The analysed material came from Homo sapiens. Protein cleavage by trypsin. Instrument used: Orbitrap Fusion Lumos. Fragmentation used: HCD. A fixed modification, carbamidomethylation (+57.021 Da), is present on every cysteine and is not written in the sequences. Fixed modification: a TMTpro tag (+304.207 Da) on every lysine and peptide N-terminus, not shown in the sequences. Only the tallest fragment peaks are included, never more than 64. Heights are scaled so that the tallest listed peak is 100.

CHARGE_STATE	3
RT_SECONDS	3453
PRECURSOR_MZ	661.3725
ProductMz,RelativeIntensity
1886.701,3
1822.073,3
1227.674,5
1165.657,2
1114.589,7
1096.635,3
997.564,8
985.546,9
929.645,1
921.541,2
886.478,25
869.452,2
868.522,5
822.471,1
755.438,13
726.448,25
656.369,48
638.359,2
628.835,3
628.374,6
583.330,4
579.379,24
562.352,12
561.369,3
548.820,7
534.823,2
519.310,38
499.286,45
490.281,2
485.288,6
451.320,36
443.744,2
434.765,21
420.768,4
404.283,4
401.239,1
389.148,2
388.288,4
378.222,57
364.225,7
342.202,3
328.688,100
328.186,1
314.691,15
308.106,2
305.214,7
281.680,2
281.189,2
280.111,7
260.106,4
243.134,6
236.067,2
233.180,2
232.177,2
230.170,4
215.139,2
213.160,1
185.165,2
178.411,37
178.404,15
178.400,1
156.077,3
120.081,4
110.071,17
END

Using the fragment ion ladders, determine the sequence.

The neutral mass of the precursor (m/z 661.3725, 3+) is 1981.096 Da.

The y-ion series, read from the C-terminus, with a start of 19.018 (water plus a proton):
y1 451.320: +432.302 = K(+304.21)
y2 579.379: +128.059 = Q
y3 726.448: +147.069 = F
y4 886.478: +160.030 = C(+57.02)
y5 985.546: +99.068 = V
y6 1114.589: +129.043 = E
y7 1227.674: +113.085 = L/I
From the last y ion to the whole peptide (MH+): 754.43 = an unresolved gap

Stepping through the b ions from the N-terminus, beginning from a proton (1.007):
b1 404.283: +403.276 = V with the terminal +304.21
b2 519.310: +115.027 = D
b3 656.369: +137.059 = H
b4 755.438: +99.069 = V
b5 868.522: +113.084 = L/I
b6 997.564: +129.042 = E
b7 1096.635: +99.071 = V

Record: peptide VDHVIEVCFQK, matched; mass 1981.095 Da, calculated. The masses do not tell L from I, so that choice is not read from the ladders.

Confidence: almost certain
Peak assignments: 110.071: imm H | 120.081: imm F | 185.165: int VI-CO | 213.160: int VI | 215.139: int IE-CO | 243.134: int IE | 260.106: int VC | 280.111: int CF-CO | 281.680: y2-NH3++ | 305.214: cleaved tag | 308.106: int CF | 328.688: b3++ | 342.202: int VIE | 378.222: b4++ | 389.148: int EVC | 404.283: b1 | 434.765: b5++ | 443.744: y4++ | 451.320: y1 | 490.281: b6-H2O++ | 499.286: b6++ | 519.310: b2 | 548.820: b7++ | 561.369: y2-H2O | 562.352: y2-NH3 | 579.379: y2 | 628.374: a3 | 628.835: b8++ | 638.359: b3-H2O | 656.369: b3 | 726.448: y3 | 755.438: b4 | 868.522: b5 | 869.452: y4-NH3 | 886.478: y4 | 985.546: y5 | 997.564: b6 | 1096.635: b7 | 1114.589: y6 | 1227.674: y7